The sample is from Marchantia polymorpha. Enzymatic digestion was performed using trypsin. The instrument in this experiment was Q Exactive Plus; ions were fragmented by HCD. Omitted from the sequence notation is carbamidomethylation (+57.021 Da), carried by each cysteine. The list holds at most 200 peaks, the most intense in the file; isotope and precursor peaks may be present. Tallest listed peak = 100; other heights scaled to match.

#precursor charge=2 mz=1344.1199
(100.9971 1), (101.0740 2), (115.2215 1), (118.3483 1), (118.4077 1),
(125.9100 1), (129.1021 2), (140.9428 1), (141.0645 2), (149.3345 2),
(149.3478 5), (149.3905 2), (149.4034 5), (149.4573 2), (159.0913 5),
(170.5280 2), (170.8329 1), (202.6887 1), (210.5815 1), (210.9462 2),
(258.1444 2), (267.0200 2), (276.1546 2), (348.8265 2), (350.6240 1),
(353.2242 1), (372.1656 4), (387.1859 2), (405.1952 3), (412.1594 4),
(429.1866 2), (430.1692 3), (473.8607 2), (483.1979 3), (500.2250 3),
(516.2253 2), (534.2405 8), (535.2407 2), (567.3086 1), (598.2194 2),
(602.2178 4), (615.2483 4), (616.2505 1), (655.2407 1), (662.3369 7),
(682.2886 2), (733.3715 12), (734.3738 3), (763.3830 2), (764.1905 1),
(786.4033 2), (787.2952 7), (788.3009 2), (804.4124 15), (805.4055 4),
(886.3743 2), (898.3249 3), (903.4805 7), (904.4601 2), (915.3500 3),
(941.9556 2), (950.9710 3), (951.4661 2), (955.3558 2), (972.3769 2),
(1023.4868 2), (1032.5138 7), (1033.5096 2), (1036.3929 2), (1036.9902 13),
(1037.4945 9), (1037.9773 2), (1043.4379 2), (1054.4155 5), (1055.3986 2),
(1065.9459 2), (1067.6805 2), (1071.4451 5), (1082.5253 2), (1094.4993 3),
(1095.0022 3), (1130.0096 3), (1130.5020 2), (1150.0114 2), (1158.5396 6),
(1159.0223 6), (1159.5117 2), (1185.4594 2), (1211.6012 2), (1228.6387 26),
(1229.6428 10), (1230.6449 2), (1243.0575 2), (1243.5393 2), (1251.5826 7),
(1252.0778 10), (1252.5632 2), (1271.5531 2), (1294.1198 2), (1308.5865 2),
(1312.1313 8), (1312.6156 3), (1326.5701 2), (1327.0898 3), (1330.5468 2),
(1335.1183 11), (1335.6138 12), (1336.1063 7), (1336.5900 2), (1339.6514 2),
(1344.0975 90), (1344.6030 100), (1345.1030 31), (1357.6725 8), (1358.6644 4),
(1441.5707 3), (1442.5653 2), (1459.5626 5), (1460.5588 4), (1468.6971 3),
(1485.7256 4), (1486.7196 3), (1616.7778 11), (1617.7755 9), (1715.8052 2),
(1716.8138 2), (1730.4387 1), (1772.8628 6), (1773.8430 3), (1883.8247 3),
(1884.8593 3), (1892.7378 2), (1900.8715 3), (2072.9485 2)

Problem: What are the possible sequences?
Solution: ANWGADGDQGVMQEPVEVAAKEEEK, 99%

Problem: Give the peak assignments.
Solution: 129.1021 -> y1-18, 159.0913 -> W immonium, 258.1444 -> y2-18, 276.1546 -> y2, 372.1656 -> b3, 387.1859 -> y3-18, 405.1952 -> y3, 412.1594 -> b4-17, 429.1866 -> b4, 430.1692 -> int(WGAD), 483.1979 -> b5-17, 500.2250 -> b5, 516.2253 -> y4-18, 534.2405 -> y4, 535.2407 -> y4 M+1, 567.3086 -> int(PVEVAA), 598.2194 -> b6-17, 615.2483 -> b6, 616.2505 -> b6 M+1, 655.2407 -> b7-17, 662.3369 -> y5, 733.3715 -> y6, 734.3738 -> y6 M+1, 786.4033 -> y7-18, 787.2952 -> b8, 788.3009 -> b8 M+1, 804.4124 -> y7, 898.3249 -> b9-17, 903.4805 -> y8, 915.3500 -> b9, 941.9556 -> y17-18(2+), 950.9710 -> y17(2+), 951.4661 -> y17(2+) M+1, 955.3558 -> b10-17, 972.3769 -> b10, 1032.5138 -> y9, 1033.5096 -> y9 M+1, 1036.9902 -> y19(2+), 1037.4945 -> y19(2+) M+1, 1054.4155 -> b11-17, 1071.4451 -> b11, 1094.4993 -> y20(2+), 1095.0022 -> y20(2+) M+1, 1130.0096 -> y21(2+), 1130.5020 -> y21(2+) M+1, 1150.0114 -> y22-17(2+), 1158.5396 -> y22(2+), 1185.4594 -> b12-17, 1211.6012 -> y11-17, 1228.6387 -> y11, 1229.6428 -> y11 M+1, 1230.6449 -> y11 M+2, 1243.0575 -> y23-17(2+), 1251.5826 -> y23(2+), 1252.0778 -> y23(2+) M+1, 1308.5865 -> y24(2+), 1330.5468 -> b13, 1335.1183 -> parent-18(2+), 1335.6138 -> parent-18(2+) M+1, 1336.1063 -> parent-18(2+) M+2, 1339.6514 -> y12-18, 1357.6725 -> y12, 1358.6644 -> y12 M+1, 1441.5707 -> b14-18, 1442.5653 -> b14-18 M+1, 1459.5626 -> b14, 1460.5588 -> b14 M+1, 1468.6971 -> y13-17, 1485.7256 -> y13, 1486.7196 -> y13 M+1, 1616.7778 -> y14, 1617.7755 -> y14 M+1, 1772.8628 -> y16, 1883.8247 -> b18, 2072.9485 -> y19

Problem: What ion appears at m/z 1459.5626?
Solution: That's b14 at m/z 1459.5626, in other words the first 14 residues (ANWGADGDQGVMQE), charge 1+.

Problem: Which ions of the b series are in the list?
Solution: b3, b4, b5, b6, b8, b9, b10, b11, b13, b14 and b18.